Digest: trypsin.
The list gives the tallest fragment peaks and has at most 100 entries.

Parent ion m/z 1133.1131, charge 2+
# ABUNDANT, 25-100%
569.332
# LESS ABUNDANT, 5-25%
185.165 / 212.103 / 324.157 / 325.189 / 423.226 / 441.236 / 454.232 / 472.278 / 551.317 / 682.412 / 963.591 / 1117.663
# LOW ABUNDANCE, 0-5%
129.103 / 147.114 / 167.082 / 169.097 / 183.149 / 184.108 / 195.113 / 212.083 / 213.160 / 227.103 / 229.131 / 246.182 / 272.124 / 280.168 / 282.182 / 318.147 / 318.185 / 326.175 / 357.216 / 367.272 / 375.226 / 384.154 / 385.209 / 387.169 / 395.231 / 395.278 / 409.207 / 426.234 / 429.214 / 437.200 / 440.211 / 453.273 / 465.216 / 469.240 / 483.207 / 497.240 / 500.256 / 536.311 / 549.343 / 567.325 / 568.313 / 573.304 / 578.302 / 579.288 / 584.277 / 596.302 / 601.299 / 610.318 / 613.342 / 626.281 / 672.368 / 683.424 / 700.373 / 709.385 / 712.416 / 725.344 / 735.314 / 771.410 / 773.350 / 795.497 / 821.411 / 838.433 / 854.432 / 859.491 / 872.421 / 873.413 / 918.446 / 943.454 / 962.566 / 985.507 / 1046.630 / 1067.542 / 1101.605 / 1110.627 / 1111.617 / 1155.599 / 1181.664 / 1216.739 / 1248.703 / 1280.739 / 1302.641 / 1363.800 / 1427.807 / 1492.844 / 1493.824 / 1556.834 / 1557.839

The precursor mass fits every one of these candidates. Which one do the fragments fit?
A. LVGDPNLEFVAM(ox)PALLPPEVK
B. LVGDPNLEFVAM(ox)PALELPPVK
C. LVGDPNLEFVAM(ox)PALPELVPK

(A)
Counting the matched b and y ions gives 21 for A, 18 for B and 17 for C.

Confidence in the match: 0.99
Assignments: y1-18 at 129.10; y1 at 147.11; int. PA at 169.10; int. PN-28 at 184.11; a2 at 185.17; int. PP at 195.11; int. PN at 212.10; b2 at 213.16; int. PE at 227.10; y2 at 246.18; int. VGD at 272.12; int. PAL at 282.18; int. VAM(ox) at 318.15; int. PPE at 324.16; int. PNL at 325.19; y3-18 at 357.22; y3 at 375.23; int. GDPN at 384.15; b4 at 385.21; int. AM(ox)PA at 387.17; int. PPEV at 423.23; int. PNLE at 454.23; int. FVAM(ox) at 465.22; y4 at 472.28; y5-18 at 551.32; a6 at 568.31; y5 at 569.33; b6-18 at 578.30; b6-17 at 579.29; b6 at 596.30; int. PNLEF at 601.30; y6 at 682.41; int. PNLEFV at 700.37; b7 at 709.39; y7 at 795.50; b8-17 at 821.41; b8 at 838.43; y9 at 963.59; b9 at 985.51; y10-64 at 1046.63; b10-17 at 1067.54; y10 at 1110.63; y11-64 at 1117.66; b11 at 1155.60; y11 at 1181.66; y12-64 at 1216.74; y12 at 1280.74; b12 at 1302.64; y13-64 at 1363.80; y13 at 1427.81; y14-64 at 1492.84; y14 at 1556.83; y14 isotope at 1557.84